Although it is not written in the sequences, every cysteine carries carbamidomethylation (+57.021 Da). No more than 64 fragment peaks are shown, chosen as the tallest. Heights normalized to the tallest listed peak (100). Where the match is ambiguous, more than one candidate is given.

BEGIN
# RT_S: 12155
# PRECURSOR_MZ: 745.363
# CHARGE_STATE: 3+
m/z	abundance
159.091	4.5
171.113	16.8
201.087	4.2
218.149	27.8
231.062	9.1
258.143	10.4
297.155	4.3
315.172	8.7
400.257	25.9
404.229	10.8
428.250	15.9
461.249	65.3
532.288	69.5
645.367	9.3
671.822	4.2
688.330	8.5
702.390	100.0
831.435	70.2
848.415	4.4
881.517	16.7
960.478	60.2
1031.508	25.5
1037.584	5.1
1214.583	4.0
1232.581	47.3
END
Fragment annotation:
218.149  y(2)
404.229  y(3)
461.249  y(4)
532.288  y(5)
645.367  y(6)
702.390  y(7)
831.435  y(8)
960.478  y(9)
1031.508  y(10)
1232.581  y(13)
171.113  b(2)
258.143  b(3)
428.250  b(5)
688.330  b(7)
1214.583  y(13)-H2O
671.822  y(14)-H2O 2+
297.155  b(4)-H2O
400.257  a(5)
201.087  AE internal
159.091  W immonium
Putative IDs: {"GLSGLMESVQGGSAEEGLAGWAK": "99%"}
Elemental formula: C95H152N26O34S
Calculated mass: 2233.0685 Da
Share of listed intensity explained: 93%
Bonds covered: 14 of 22
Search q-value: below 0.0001
Protein: Uncharacterized protein (PP_5467, A0A140FW16)
Species: Pseudomonas putida
Precursor neutral mass: 2233.067 Da
Order not shown by the fragments: G1-L2, G4-L5, M6-E7, S8-Q10, G11-S13, A22-K23

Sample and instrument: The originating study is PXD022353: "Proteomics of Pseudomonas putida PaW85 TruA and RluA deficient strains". Organism of origin: Pseudomonas putida KT2440. The sample: strain: PaW85 (KT2440 isogenic); material: whole cells; genotype: wild type; medium: M9 glucose + casamino acids; time: mid-log phase. Digestion of the proteins employed trypsin. Run on LTQ Orbitrap XL.